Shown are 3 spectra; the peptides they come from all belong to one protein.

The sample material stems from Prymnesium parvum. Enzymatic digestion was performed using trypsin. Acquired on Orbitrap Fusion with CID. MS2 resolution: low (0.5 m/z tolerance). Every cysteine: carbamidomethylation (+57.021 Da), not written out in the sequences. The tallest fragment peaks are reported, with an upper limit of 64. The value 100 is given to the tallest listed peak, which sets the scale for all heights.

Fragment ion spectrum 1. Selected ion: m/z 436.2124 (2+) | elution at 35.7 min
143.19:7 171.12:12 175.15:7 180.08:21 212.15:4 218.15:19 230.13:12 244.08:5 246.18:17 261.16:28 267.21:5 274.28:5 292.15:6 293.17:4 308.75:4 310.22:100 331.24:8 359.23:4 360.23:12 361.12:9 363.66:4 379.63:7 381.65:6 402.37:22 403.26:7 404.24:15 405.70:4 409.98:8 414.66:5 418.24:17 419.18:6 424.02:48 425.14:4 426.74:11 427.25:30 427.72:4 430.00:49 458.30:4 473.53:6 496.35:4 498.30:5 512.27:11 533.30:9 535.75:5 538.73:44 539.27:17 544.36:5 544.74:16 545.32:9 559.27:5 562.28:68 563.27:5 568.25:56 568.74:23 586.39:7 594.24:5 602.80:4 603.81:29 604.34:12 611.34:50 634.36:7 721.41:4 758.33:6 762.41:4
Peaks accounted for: 261.16 [b2] | 292.15 [y2-H2O] | 310.22 [y2] | 360.23 [b3] | 427.25 [prec-H2O(2+)] | 512.27 [y4] | 544.36 [b5-H2O] | 562.28 [b5] | 563.27 [b5+i] | 611.34 [y5] | 758.33 [y6]
Leading candidate: LM(+15.99)VSDYK
Confidence in the match: 0.99
Alternatives: none close

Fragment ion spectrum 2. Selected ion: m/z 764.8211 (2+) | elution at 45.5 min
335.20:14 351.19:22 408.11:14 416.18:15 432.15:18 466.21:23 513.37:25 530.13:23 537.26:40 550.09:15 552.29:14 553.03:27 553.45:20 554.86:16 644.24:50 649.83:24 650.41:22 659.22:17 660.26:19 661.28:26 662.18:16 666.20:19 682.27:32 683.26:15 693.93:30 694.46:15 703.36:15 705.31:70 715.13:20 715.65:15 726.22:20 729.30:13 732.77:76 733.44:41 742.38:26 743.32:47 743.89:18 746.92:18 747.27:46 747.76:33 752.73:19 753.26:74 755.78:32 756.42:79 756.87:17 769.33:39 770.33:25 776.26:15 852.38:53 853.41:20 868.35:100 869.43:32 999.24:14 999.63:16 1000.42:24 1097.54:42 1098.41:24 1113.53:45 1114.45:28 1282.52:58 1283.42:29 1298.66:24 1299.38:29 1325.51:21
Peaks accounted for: 351.19 [y3] | 416.18 [b4] | 466.21 [y4] | 530.13 [b5] | 644.24 [b6-NH3] | 649.83 [y12(2+)] | 661.28 [b6] | 682.27 [y6] | 683.26 [y6+i] | 742.38 [b7-H2O] | 743.32 [b7-NH3] | 755.78 [prec-H2O(2+)] | 769.33 [y7] | 770.33 [y7+i] | 868.35 [y8] | 869.43 [y8+i] | 1113.53 [y10] | 1114.45 [y10+i] | 1298.66 [y12] | 1325.51 [b12]
Leading candidate: VMGQNMVSESDM(+15.99)GK
Confidence in the match: 0.85
Alternatives: VMGQNM(+15.99)VSESDMGK [0.10]
Localization is not certain.

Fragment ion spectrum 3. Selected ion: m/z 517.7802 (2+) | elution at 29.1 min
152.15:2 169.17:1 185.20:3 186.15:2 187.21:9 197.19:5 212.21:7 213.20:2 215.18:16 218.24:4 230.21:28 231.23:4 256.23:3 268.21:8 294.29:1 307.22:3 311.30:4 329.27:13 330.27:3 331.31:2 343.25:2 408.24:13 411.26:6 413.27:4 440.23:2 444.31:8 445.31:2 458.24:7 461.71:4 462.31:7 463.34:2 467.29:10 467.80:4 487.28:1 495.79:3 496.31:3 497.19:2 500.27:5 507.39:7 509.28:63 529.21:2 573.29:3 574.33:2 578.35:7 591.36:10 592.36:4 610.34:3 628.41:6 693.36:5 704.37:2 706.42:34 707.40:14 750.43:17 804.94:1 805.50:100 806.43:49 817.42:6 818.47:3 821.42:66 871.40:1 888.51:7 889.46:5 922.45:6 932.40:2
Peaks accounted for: 212.21 [b2-H2O] | 218.24 [y2] | 230.21 [b2] | 311.30 [b3-H2O] | 329.27 [b3] | 444.31 [b4] | 462.31 [y4] | 463.34 [y4+i] | 467.29 [y8(2+)] | 591.36 [y5] | 592.36 [y5+i] | 704.37 [b6] | 706.42 [y6] | 707.40 [y6+i] | 805.50 [y7] | 806.43 [y7+i] | 817.42 [b7] | 818.47 [b7+i] | 888.51 [b8]
Leading candidate: TKVDEMIAK
Confidence in the match: 0.99
Alternatives: none close

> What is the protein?
NAD-dependent epimerase/dehydratase domain-containing protein (AB1Y20_003681, A0AB34J5H8).

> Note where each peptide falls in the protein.
LMVSDYK (248-254), TKVDEMIAK (328-336), VMGQNMVSESDMGK (348-361).

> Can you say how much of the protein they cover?
Coverage = 30/364 residues = 8%.